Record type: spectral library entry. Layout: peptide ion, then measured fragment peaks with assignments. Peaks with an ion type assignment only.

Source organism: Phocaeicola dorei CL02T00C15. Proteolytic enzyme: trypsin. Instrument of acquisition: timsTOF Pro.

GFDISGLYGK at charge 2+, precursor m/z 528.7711
263.103	6	internal-FD
320.124	36	b3
367.197	29	y3
373.172	7	internal-DISG
421.205	7	internal-SGLY
480.282	10	y4
520.240	9	b5
537.304	37	y5
606.323	5	y6-H2O
624.334	100	y6
737.421	30	y7
852.444	74	y8
Chance of being right: 99%

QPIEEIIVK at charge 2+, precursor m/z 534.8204
243.135	7	internal-IE
246.178	8	y2
259.093	5	internal-EE
322.176	4	b3-NH3
354.166	4	internal-IEE-H2O
359.267	14	y3
372.176	24	internal-IEE
422.262	9	y7²⁺
450.237	5	b4-H2O
451.226	9	b4-NH3
470.792	11	y8²⁺
472.352	25	y4
485.262	13	internal-IEEI
525.815	100	parent-H2O²⁺
579.279	29	b5-H2O
580.264	28	b5-NH3
601.392	30	y5
692.360	54	b6-H2O
712.422	15	y6-H2O
730.431	62	y6
805.445	40	b7-H2O
843.517	32	y7
904.513	13	b8-H2O
Chance of being right: 99%